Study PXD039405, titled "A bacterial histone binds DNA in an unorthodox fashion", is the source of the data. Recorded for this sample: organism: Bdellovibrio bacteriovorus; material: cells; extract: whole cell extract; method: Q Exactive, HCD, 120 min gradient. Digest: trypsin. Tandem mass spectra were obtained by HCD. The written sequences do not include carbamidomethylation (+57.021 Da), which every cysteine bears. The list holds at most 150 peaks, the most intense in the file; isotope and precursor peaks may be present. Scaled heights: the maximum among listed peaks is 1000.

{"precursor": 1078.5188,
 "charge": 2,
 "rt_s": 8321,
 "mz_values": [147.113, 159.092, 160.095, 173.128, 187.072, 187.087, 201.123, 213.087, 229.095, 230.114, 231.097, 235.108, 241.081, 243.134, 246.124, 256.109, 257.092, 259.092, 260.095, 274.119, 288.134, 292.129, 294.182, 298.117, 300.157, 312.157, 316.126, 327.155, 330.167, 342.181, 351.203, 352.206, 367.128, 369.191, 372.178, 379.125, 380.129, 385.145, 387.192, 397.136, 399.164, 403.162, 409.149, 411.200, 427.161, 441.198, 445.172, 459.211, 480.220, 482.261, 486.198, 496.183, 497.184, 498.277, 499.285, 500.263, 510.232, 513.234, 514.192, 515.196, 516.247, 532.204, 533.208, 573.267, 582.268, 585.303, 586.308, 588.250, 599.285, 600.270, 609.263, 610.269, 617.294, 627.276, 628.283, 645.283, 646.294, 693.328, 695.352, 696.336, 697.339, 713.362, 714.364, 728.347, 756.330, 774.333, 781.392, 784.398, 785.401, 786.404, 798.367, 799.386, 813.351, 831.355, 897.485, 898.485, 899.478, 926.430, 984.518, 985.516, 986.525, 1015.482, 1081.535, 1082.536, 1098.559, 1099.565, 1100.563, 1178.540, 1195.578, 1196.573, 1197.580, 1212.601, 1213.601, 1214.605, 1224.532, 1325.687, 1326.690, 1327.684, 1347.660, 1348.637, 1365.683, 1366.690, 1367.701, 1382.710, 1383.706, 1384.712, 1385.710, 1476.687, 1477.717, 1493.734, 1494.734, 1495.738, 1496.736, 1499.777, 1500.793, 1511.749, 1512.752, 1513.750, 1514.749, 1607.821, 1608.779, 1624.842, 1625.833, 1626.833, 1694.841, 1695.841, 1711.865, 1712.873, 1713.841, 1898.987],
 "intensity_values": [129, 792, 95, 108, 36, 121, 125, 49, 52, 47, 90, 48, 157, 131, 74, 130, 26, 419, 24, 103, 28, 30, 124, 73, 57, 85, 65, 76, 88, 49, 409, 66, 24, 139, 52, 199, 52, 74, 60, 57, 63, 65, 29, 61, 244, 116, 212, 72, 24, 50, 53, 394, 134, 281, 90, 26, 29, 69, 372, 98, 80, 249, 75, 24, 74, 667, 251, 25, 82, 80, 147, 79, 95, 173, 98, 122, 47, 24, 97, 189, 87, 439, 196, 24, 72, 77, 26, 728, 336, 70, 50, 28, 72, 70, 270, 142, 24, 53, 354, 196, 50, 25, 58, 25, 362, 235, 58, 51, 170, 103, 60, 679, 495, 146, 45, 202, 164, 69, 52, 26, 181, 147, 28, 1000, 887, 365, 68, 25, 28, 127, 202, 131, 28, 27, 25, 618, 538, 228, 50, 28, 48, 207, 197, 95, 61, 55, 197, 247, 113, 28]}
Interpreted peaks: y1 = 147.11; immonium W = 159.09; immonium W 13C = 160.10; int SL-CO = 173.13; int EG = 187.07; int SL = 201.12; int NN = 229.10; a2 = 231.10; int SF = 235.11; b2-H2O = 241.08; int LE = 243.13; int WS-CO = 246.12; int WS-H2O = 256.11; b2 = 259.09; b2 13C = 260.10; int WS = 274.12; int SFG = 292.13; y2 = 294.18; int NNS-H2O = 298.12; int LEG = 300.16; int SLE-H2O = 312.16; int NNS = 316.13; int SLE = 330.17; y3 = 351.20; y3 13C = 352.21; int EWS = 403.16; b3-H2O = 427.16; b3 = 445.17; b4-H2O = 514.19; b4-H2O 13C = 515.20; int EWSL = 516.25; b4 = 532.20; b4 13C = 533.21; y5 = 585.30; y5 13C = 586.31; a5 = 617.29; b5-H2O = 627.28; b5-H2O 13C = 628.28; b5 = 645.28; y6-H2O = 695.35; y6-NH3 = 696.34; y6-NH3 13C = 697.34; y6 = 713.36; y6 13C = 714.36; b6 = 774.33; y7 = 784.40; y7 13C = 785.40; y7 13C2 = 786.40; b7 = 831.36; y8 = 897.49; y8 13C = 898.49; b8-H2O = 926.43; y9 = 984.52; y9 13C = 985.52; y9 13C2 = 986.53; y10-NH3 = 1081.54; y10-NH3 13C = 1082.54; y10 = 1098.56; y10 13C = 1099.57; y10 13C2 = 1100.56; y11-NH3 = 1195.58; y11-NH3 13C = 1196.57; y11-NH3 13C2 = 1197.58; y11 = 1212.60; y11 13C = 1213.60; y11 13C2 = 1214.61; y12 = 1325.69; y12 13C = 1326.69; y12 13C2 = 1327.68; y13-NH3 = 1365.68; y13-NH3 13C = 1366.69; y13-NH3 13C2 = 1367.70; y13 = 1382.71; y13 13C = 1383.71; y13 13C2 = 1384.71; y13 13C3 = 1385.71; y14-H2O = 1493.73; y14-NH3 = 1494.73; y14-NH3 13C = 1495.74; y14-NH3 13C2 = 1496.74; y14 = 1511.75; y14 13C = 1512.75; y14 13C2 = 1513.75; y14 13C3 = 1514.75; y15-NH3 = 1607.82; y15 = 1624.84; y15 13C = 1625.83; y15 13C2 = 1626.83; y16-NH3 = 1694.84; y16-NH3 13C = 1695.84; y16 = 1711.87; y16 13C = 1712.87
Peptide call: EEWSLEGLNNSLAQSFGFK
Est. probability: 0.99
Modified residues: none
Formula: C97H142N24O32
Theoretical neutral mass: 2155.0222 Da
Matched intensity: 82%
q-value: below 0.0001
Source protein: Protein translocase subunit SecA (secA, Q6MR29)
Protein positions: 686-704
Precursor neutral mass: 2155.023 Da
Residues whose order the peaks leave open: S15-F16